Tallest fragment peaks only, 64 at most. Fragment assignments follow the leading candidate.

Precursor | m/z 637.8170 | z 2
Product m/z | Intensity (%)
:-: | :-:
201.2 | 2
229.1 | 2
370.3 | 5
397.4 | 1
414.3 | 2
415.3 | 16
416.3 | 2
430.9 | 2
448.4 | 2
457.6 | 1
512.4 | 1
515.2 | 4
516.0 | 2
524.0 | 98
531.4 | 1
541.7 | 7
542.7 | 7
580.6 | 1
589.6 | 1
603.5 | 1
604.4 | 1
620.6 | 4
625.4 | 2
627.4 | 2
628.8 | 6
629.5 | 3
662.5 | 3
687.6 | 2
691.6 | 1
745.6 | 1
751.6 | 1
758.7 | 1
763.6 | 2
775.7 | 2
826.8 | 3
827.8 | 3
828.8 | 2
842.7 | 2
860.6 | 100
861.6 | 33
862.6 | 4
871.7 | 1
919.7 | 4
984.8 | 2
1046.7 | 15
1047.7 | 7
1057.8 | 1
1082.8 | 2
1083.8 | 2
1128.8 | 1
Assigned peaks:
* 662.5 = y(6)
* 860.6 = y(8) +PT
* 430.9 = y(8)^2
* 1046.7 = y(9) +W
* 524.0 = y(9)^2
* 415.3 = b(3) +DIW
* 416.3 = b(3) 13C
* 861.6 = y(8) 13C
* 1047.7 = y(9) 13C
Proposed peptide: DIWPTSEEVAK
Conf.: confident
Mods: none; Molecular formula: C57H87N13O20; Calculated monoisotopic mass: 1273.6190 Da; Cleavages seen: 3 of 10; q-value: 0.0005; Observed mass: 1273.619 Da; Residues whose order the peaks leave open: D1-I2, P4-T5, S6-K11

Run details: The sample under study is from Selaginella moellendorffii. The sample: run type: fraction series; material: green tissue; extract: native protein extract, size exclusion chromatography; fraction: SEC fraction 23. The enzyme used for digestion was trypsin. These spectra were measured on Orbitrap Fusion Lumos. MS2 resolution: low (0.5 m/z tolerance).